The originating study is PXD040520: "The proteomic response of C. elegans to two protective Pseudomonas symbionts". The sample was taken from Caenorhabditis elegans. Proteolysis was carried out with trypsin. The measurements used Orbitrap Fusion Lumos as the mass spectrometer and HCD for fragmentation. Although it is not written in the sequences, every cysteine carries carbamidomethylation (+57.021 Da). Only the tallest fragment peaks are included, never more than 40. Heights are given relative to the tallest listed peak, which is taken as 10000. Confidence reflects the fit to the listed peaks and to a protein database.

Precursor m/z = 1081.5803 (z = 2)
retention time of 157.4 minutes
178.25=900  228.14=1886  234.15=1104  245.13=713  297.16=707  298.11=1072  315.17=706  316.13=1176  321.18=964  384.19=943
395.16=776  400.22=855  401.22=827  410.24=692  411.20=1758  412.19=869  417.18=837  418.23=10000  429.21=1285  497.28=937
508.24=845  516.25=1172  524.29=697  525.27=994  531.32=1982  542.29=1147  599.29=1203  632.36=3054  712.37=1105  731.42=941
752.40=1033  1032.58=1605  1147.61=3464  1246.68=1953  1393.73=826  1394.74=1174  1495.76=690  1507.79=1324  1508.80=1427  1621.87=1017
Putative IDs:
#1 INNSLLNFVN(+0.98)GMLVTLPSSK	strong, 95%
Molecular formula: C96H160N24O30S | Mass error: +0.3 ppm | Matched intensity: 77% | Bonds covered: 12 of 19 | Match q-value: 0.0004 | Measured neutral mass: 2161.146 Da | Residues the ladder does not order: I1-N2, N3-S4, N7-F8, G11-V14, S19-K20
Assignments: [(234.15, "y2"), (321.18, "y3"), (418.23, "y4"), (531.32, "y5"), (632.36, "y6"), (1032.58, "y10"), (1147.61, "y11"), (1246.68, "y12"), (1507.79, "y14"), (228.14, "b2"), (429.21, "b4"), (542.29, "b5"), (400.22, "y4-H2O"), (411.20, "b4-H2O"), (412.19, "b4-NH3"), (524.29, "b5-H2O"), (525.27, "b5-NH3"), (752.40, "b7-NH3"), (401.22, "a4"), (245.13, "int ML"), (297.16, "int NSL-H2O"), (298.11, "int NNS-H2O"), (315.17, "int NSL"), (316.13, "int NNS"), (417.18, "int N(+0.98)GML"), (1508.80, "y14 iso1")]